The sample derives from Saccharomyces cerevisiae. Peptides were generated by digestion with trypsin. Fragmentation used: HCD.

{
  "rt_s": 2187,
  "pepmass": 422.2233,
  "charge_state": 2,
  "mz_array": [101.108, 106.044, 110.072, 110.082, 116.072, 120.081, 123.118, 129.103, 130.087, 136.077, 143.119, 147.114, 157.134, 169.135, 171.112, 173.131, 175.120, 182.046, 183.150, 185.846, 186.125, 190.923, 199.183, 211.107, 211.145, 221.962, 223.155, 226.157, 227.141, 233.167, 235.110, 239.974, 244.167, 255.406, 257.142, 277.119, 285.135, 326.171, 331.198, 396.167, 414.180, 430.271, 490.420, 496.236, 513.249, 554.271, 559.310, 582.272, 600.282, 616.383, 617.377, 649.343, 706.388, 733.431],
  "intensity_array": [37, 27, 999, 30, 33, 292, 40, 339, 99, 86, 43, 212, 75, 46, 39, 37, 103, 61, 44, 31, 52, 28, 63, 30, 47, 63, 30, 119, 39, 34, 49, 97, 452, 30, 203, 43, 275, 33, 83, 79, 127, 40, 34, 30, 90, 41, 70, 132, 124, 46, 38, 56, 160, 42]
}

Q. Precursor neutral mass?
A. It is 842.432 Da, since (m/z − 1.00728) × 2 gives that value.

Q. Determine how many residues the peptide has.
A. Number of residues: 7.

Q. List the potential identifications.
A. HFEVSPK (0.99)

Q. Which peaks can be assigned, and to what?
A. 110.07 = imm H; 244.17 = y2; 129.10 = y1-H2O; 120.08 = imm F; 285.14 = b2; 147.11 = y1; 257.14 = a2; 706.39 = y6; 582.27 = b5-H2O; 414.18 = b3; 600.28 = b5; 226.16 = y2-H2O; 130.09 = y1-NH3; 513.25 = b4; 331.20 = y3; 396.17 = b3-H2O; 559.31 = y5; 277.12 = internal FE; 430.27 = y4; 227.14 = y2-NH3; 101.11 = imm K

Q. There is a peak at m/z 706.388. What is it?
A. Identity of m/z 706.388: y6 - the last 6 residues (FEVSPK), charge 1+.

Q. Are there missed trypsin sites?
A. Missed sites: 0.

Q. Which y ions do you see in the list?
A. y1, y2, y3, y4, y5 and y6.